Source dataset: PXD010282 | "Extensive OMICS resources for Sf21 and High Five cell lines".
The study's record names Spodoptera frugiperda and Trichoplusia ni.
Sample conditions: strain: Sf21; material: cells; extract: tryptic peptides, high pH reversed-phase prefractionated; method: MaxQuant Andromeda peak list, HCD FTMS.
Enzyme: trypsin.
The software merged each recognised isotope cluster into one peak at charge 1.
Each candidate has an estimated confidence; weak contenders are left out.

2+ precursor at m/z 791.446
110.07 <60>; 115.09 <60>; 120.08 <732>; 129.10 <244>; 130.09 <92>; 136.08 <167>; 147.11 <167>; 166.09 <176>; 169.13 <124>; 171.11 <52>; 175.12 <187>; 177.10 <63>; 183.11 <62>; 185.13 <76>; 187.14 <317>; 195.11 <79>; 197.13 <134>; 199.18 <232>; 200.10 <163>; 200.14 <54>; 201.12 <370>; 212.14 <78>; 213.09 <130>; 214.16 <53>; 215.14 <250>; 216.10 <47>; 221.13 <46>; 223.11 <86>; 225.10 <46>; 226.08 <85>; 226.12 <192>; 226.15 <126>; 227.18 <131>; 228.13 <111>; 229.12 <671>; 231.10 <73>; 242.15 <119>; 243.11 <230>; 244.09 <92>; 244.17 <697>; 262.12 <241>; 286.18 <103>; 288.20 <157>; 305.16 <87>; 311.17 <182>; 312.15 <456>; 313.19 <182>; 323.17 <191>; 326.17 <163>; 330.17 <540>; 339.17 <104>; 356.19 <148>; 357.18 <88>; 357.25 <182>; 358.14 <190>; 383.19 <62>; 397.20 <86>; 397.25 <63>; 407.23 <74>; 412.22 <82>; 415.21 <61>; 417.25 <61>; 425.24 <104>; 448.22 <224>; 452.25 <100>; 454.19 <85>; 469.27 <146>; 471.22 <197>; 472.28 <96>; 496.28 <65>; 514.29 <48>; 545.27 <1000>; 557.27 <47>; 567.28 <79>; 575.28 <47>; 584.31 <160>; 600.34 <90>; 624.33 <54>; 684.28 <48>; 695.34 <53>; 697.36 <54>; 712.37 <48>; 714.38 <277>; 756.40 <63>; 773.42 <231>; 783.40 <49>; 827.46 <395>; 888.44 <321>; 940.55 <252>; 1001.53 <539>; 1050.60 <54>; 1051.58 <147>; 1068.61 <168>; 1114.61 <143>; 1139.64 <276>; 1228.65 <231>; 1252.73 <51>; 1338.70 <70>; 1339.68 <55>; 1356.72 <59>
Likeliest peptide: VETLAQILNQDLPK
Match probability: 99%
Other candidates: n/a
Monoisotopic mass: 1580.8774 Da; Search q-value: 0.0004; Organism: Spodoptera frugiperda; Measured neutral mass: 1580.877 Da; Order taken from the database: V1-E2
Ion assignments: y1 +K 147.11 | y2 +P 244.17 | y3 +L 357.25 | y4 +D 472.28 | y5 +Q 600.34 | y6 +N 714.38 | y7 +L 827.46 | y8 +I 940.55 | y9 +Q 1068.61 | y10 +A 1139.64 | y11 +L 1252.73 | b2 +VE 229.12 | b3 +T 330.17 | b5 +LA 514.29 | y1-H2O 129.10 | y1-NH3 130.09 | y2-H2O 226.15 | y9-H2O 1050.60 | y9-NH3 1051.58 | b3-H2O 312.15 | b4-H2O 425.24 | b5-H2O 496.28 | b6-H2O 624.33 | a2 201.12 | int TLA 286.18 | int LAQ 313.19 | int DLP 326.17 | int LNQ 356.19 | int QDL 357.18 | int NQD 358.14 | int QILN 469.27 | int LNQD 471.22